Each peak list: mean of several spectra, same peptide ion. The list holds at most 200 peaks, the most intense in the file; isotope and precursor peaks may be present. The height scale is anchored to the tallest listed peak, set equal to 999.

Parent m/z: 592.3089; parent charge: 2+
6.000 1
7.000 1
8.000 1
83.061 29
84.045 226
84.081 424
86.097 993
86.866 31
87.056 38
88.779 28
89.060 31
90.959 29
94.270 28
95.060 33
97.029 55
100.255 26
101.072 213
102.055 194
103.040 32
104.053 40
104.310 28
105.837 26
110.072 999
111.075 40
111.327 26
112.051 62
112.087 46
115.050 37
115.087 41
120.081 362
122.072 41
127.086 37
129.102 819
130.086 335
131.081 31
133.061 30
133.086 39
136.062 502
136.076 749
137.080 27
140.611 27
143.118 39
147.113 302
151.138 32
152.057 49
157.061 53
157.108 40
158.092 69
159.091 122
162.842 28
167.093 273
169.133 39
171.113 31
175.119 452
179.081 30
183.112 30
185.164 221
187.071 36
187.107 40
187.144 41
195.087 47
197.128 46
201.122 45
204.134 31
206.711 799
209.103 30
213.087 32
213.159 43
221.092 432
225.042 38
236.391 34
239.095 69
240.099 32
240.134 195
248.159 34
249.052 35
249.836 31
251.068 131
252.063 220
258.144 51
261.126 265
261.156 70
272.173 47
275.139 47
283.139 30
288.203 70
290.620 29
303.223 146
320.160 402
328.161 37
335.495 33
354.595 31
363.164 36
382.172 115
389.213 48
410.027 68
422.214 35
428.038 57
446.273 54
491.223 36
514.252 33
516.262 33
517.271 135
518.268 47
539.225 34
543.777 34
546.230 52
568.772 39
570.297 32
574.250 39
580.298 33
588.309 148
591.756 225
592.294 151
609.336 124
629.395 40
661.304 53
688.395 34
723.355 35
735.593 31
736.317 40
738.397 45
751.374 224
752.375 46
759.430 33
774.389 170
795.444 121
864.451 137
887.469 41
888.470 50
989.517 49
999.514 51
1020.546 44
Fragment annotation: 86.097 [immonium L/I], 136.076 [immonium Y], 221.092 [b2], 84.081 [immonium K-NH3], 320.160 [b3], 84.045 [immonium Q-NH3], 751.374 [y7], 101.072 [immonium Q], 588.309 [y6], 864.451 [y8], 517.271 [y5], 261.156 [y2], 389.213 [y3], 518.268 [y5 isotope], 752.375 [y7 isotope], 1020.546 [y10], 87.056 [immonium N], 115.050 [y1-H2O], 328.161 [int(AGAQ)], 363.164 [int(YAGA)], 133.061 [y1], 137.080 [immonium Y isotope]
Ranked matches:
- YGVIYAGAQKN: 0.99
Calculated monoisotopic mass: 1182.6033 Da; Bond coverage: 9 of 10; Protein: Phosphoserine aminotransferase (serC, P23721); Location: 189-199; Species: Escherichia coli

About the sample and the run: Species sampled: Escherichia coli. Fragmentation type: HCD.